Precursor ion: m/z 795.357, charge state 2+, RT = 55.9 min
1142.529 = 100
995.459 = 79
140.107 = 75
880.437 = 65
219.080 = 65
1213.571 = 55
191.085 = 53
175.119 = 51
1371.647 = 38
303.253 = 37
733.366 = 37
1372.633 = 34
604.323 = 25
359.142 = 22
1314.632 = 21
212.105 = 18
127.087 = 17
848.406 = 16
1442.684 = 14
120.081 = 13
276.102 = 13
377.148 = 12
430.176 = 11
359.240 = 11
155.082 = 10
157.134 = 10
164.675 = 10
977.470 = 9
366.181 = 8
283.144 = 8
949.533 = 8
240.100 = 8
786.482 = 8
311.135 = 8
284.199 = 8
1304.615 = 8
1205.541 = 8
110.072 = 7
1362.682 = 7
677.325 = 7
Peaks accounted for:
y1 175.119
y2 359.240
y4 604.323
y5 733.366
y6 880.437
y7 995.459
y8 1142.529
y9 1213.571
y10 1314.632
y11 1371.647
y12 1442.684
b2 219.080
b3 276.102
b4 377.148
y11-H2O²⁺ 677.325
b2-CH4SO 155.082
b3-CH4SO 212.105
b4-H2O 359.142
b5-H2O 430.176
a2 191.085
imm F 120.081
Sequences that fit:
1) M[Oxidation]AGTAFDFENMK[Propionyl]R 0.90
Chemical formula: C68H104N18O22S2; Source protein: Rab GDP dissociation inhibitor alpha (GDI1, P31150); Location: 424-436; Species: Homo sapiens; Measured neutral mass: 1588.699 Da

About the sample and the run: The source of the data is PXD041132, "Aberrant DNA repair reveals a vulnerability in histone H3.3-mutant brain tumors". Sample origin: Homo sapiens. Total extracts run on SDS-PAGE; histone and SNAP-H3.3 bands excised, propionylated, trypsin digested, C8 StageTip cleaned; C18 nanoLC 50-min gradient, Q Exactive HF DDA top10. Digest: trypsin. Recorded with HCD fragmentation (instrument: Q Exactive HF).